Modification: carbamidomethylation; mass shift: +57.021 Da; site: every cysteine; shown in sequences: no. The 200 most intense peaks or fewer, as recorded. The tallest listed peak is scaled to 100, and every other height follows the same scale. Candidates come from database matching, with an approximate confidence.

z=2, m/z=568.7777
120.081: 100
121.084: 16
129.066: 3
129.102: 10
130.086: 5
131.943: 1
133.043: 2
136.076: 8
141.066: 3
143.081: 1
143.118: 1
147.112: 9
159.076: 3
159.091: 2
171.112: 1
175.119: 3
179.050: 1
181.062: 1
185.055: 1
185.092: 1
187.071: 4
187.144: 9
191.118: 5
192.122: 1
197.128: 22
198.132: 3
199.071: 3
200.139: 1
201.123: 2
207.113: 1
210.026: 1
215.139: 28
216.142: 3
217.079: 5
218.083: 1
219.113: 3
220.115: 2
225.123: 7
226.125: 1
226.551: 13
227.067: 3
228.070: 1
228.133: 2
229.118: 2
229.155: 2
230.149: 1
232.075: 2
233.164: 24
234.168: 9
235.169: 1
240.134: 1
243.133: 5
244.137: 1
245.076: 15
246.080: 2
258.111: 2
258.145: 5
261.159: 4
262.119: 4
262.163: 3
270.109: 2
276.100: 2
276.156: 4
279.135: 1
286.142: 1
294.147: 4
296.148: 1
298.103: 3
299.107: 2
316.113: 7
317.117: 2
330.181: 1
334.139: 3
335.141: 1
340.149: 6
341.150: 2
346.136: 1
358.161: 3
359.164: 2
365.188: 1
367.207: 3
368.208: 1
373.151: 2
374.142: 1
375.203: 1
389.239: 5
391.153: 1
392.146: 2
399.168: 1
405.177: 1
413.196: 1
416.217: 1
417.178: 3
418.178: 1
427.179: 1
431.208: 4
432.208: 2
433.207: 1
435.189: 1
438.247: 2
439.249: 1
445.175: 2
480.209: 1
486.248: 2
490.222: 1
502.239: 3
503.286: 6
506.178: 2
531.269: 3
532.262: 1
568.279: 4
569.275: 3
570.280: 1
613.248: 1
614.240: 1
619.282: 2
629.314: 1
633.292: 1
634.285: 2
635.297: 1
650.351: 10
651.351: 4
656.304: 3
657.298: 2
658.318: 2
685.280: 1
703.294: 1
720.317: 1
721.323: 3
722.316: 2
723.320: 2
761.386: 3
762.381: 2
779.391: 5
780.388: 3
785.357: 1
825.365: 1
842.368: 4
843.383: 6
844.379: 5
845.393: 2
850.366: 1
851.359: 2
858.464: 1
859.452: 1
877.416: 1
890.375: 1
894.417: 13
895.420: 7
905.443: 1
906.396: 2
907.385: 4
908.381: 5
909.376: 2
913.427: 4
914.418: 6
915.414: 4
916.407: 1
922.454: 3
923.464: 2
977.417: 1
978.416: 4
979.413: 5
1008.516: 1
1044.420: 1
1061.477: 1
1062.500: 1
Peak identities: 120.081 Imm-F, 215.139 a2, 121.084 Imm-F isotope, 245.076 int. DE, 894.417 y7, 650.351 y5, 129.102 y1-H2O, 147.112 y1, 225.123 b2-H2O, 895.420 y7 isotope, 503.286 y4, 843.383 b7-H2O, 340.149 b3-H2O, 258.145 y2-H2O, 130.086 y1-NH3, 779.391 y6, 243.133 b2, 389.239 y3, 217.079 int. DE-CO, 276.156 y2, 262.119 int. FN, 651.351 y5 isotope, 227.067 int. DE-H2O, 216.142 a2 isotope, 358.161 b3, 780.388 y6 isotope, 761.386 y6-H2O, 486.248 y4-NH3, 229.118 int. LD, 246.080 int. DE isotope, 201.123 int. LD-CO, 228.133 int. NL, 392.146 int. DEF, 341.150 b3-H2O isotope, 375.203 int. FNL, 200.139 int. NL-CO, 226.125 b2-H2O isotope, 244.137 b2 isotope, 218.083 int. DE-CO isotope
Proposed peptide: ELDEFNLEK
ID confidence: weak
Could also be: ELDEFNIEK - weak
The sequence fits with Ile and with Leu.
Observed mass: 1135.541 Da

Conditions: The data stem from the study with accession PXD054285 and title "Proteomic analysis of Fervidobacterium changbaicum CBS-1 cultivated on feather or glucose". Sample species: Fervidobacterium changbaicum. Conditions of this sample: strain: CBS-1; genome: CP026721. Digestion of the proteins employed trypsin. Tandem mass spectra were obtained on Orbitrap Exploris 480.